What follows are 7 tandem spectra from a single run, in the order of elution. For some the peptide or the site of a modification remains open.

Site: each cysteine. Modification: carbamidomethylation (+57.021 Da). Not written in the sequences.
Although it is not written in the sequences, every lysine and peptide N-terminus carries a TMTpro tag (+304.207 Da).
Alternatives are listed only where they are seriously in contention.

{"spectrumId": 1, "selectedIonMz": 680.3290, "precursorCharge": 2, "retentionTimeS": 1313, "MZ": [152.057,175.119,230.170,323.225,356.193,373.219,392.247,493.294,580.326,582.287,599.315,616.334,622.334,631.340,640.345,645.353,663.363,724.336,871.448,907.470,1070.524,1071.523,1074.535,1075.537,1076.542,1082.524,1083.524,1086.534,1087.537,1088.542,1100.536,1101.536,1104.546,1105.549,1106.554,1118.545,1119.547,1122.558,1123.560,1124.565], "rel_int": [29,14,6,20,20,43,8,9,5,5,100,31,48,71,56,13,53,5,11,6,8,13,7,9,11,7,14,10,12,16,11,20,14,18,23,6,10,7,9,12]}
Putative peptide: STST[Phospho]PEPTR, probability 0.98
Elemental formula: C47[13C]7H92N13[15N]2O23P
Precursor mass error: +2.3 ppm
Protein: Protein enabled homolog (ENAH, Q8N8S7)
Precursor neutral mass: 1358.643 Da
Termini: one end was not made by the enzyme
Assignments: 175.119 (y(1)) | 356.193 (y(3)-NH3) | 373.219 (y(3)) | 392.247 (b(1)) | 493.294 (b(2)) | 580.326 (b(3)) | 582.287 (y(5)-NH3) | 599.315 (y(5)) | 631.340 (precursor-H3PO4 2+) | 663.363 (b(4)-H3PO4)

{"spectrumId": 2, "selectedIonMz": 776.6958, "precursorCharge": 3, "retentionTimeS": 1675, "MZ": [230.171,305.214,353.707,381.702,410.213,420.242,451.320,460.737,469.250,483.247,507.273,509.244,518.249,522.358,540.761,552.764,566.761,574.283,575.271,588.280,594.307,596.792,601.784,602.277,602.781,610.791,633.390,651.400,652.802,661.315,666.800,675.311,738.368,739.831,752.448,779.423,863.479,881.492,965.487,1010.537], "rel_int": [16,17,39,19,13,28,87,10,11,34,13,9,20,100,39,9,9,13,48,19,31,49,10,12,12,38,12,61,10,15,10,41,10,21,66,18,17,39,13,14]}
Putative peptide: TS[Phospho]SMLEVDDEGGRMFLR selected as M+1, probability 0.15; else TSS[Phospho]MLEVDDEGGRMFLR selected as M+1, probability 0.15; else T[Phospho]SSMLEVDDEGGRMFLR selected as M+1, probability 0.10
The fragments leave the site open.
Precursor neutral mass: 2327.066 Da (M+1 peak)
Assignments under the best match: 305.214 (intact tag) | 381.702 (y(6)-NH3 2+) | 410.213 (y(7)-NH3 2+) | 483.247 (y(8) 2+) | 540.761 (y(9) 2+) | 779.423 (y(6)) | 965.487 (y(8))

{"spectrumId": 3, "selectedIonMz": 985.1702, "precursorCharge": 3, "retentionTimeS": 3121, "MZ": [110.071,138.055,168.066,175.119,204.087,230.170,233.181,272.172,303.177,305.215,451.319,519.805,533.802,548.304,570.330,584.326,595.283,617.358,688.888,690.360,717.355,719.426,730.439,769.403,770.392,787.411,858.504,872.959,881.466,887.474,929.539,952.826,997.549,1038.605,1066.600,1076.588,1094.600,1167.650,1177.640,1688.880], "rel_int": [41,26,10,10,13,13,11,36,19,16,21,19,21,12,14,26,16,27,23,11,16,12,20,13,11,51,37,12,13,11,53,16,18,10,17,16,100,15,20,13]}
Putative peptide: PSQLQAHTPASQQT[Phospho]PPLPPYASPR, probability 0.95
Elemental formula: C122[13C]7H203N34[15N]2O41P
Precursor mass error: +2.3 ppm
Protein: Paired amphipathic helix protein Sin3a (SIN3A, Q96ST3)
Precursor neutral mass: 2952.489 Da
Assignments: 110.071 (imm(H)) | 175.119 (y(1)) | 272.172 (y(2)) | 305.215 (intact tag) | 533.802 (b(7) 2+) | 584.326 (b(8) 2+) | 617.358 (b(3)) | 690.360 (y(6)) | 730.439 (b(4)) | 769.403 (y(7)-H2O) | 770.392 (y(7)-NH3) | 787.411 (y(7)) | 858.504 (b(5)) | 881.466 (b(14)-H3PO4 2+) | 929.539 (b(6)) | 997.549 (y(9)) | 1038.605 (a(7)) | 1066.600 (b(7)) | 1076.588 (y(10)-H2O) | 1094.600 (y(10)) | 1167.650 (b(8)) | 1177.640 (y(11)-H3PO4) | 1688.880 (y(16)-H3PO4)

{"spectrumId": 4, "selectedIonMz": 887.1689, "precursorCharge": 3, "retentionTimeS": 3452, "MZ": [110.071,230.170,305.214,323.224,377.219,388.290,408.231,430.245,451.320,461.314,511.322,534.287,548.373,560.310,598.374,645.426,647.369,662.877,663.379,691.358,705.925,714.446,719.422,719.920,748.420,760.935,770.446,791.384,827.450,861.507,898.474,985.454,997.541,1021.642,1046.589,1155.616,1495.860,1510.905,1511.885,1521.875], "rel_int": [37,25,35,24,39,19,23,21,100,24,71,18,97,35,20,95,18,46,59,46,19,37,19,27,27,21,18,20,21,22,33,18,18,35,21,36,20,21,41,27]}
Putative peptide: RHPPLYQAGLTPPLS[Phospho]PPK selected as M+2, probability 0.99
Elemental formula: C108[13C]14H196N27[15N]4O32P
Protein: Proline-rich protein 12 (PRR12, Q9ULL5)
Precursor neutral mass: 2658.485 Da (M+2 peak)
Assignments: 110.071 (imm(H)) | 305.214 (intact tag) | 451.320 (y(1)) | 461.314 (b(1)) | 511.322 (y(7)-H3PO4 2+) | 548.373 (y(2)) | 560.310 (y(7) 2+) | 598.374 (b(2)) | 645.426 (y(3)) | 662.877 (b(9) 2+) | 663.379 (b(9) 2+ M+1) | 714.446 (y(4)-H3PO4) | 719.422 (b(10) 2+) | 719.920 (b(10) 2+ M+1) | 760.935 (b(11)-H2O 2+) | 1021.642 (y(7)-H3PO4)

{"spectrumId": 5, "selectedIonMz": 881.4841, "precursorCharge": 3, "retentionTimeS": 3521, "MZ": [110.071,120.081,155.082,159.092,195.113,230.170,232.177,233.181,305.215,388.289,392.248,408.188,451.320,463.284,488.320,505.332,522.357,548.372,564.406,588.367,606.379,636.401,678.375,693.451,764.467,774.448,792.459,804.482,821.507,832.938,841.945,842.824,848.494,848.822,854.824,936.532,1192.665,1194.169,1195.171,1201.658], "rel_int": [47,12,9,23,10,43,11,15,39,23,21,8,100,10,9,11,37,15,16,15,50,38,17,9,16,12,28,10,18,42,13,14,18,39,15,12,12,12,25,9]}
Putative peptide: SASQS[Phospho]SLDKLDQELK selected as M+1, probability 0.65; else SASQSS[Phospho]LDKLDQELK selected as M+1, probability 0.30
The fragments leave the site open.
Protein: C-Jun-amino-terminal kinase-interacting protein 4 (SPAG9, O60271)
Precursor neutral mass: 2641.430 Da (M+1 peak)
Assignments under the best match: 305.215 (intact tag) | 392.248 (b(1)) | 451.320 (y(1)) | 463.284 (b(2)) | 564.406 (y(2)) | 678.375 (b(4)) | 693.451 (y(3)) | 804.482 (y(4)-NH3) | 821.507 (y(4)) | 848.494 (precursor-H3PO4 3+) | 848.822 (precursor-H3PO4 3+ M+1) | 936.532 (y(5))

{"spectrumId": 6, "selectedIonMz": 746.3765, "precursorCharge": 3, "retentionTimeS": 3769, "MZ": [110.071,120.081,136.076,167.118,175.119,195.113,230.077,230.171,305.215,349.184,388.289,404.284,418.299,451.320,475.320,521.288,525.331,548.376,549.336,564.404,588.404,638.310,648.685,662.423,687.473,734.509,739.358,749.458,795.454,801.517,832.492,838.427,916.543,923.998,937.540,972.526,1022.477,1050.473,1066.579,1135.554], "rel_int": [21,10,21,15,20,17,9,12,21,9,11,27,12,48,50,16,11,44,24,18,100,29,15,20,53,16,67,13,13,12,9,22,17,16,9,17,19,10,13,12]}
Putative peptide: VALVNDSLS[Phospho]DVTSTTSSR selected as M+1, probability 0.90; else VALVNDS[Phospho]LSDVTSTTSSR selected as M+1, probability 0.10
The fragments leave the site open.
Elemental formula: C83[13C]7H156N23[15N]2O38P
Protein: Zinc finger CCCH-type antiviral protein 1 (ZC3HAV1, Q7Z2W4)
Precursor neutral mass: 2236.108 Da (M+1 peak)
Assignments under the best match: 175.119 (y(1)) | 230.077 (internal-ND) | 305.215 (intact tag) | 349.184 (y(3)) | 404.284 (b(1)) | 475.320 (b(2)) | 588.404 (b(3)) | 638.310 (y(6)) | 687.473 (b(4)) | 739.358 (y(7)) | 801.517 (b(5)) | 838.427 (y(8)) | 916.543 (b(6)) | 1022.477 (y(10)-H3PO4) | 1135.554 (y(11)-H3PO4)

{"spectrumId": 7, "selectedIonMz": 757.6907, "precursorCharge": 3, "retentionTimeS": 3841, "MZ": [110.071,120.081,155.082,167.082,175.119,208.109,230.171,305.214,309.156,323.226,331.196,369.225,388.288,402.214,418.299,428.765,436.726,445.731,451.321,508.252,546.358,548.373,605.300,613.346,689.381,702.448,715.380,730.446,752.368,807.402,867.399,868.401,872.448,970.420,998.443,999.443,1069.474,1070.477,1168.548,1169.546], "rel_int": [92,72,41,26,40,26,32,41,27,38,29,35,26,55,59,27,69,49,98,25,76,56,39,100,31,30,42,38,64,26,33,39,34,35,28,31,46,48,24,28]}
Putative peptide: SVS[Phospho]ENSLVAMDFSGQTGR selected as M+2, probability 0.65; else S[Phospho]VSENSLVAMDFSGQTGR selected as M+2, probability 0.25
The fragments leave the site open.
Protein: Growth factor receptor-bound protein 10 (GRB10, Q13322)
Precursor neutral mass: 2270.050 Da (M+2 peak)
Assignments under the best match: 120.081 (imm(F)) | 175.119 (y(1)) | 305.214 (intact tag) | 605.300 (y(6)) | 689.381 (b(4)-H3PO4) | 752.368 (y(7)) | 867.399 (y(8)) | 868.401 (y(8) M+1) | 970.420 (b(6)-H2O) | 998.443 (y(9)) | 999.443 (y(9) M+1) | 1069.474 (y(10)) | 1070.477 (y(10) M+1) | 1168.548 (y(11)) | 1169.546 (y(11) M+1)

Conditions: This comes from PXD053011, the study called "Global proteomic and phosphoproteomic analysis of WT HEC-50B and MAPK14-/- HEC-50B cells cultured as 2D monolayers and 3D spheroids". The sample analysed here came from Homo sapiens. The sample: strain: HEC-50B; material: cells; time: 12 days culture; extract: phosphopeptides (Fe-NTA enrichment); mixed conditions: wild type and MAPK14 knockout, 2D monolayer and 3D spheroid; fraction: 3. enzyme=trypsin. The instrument in this experiment was Orbitrap Exploris 480; ions were fragmented by HCD.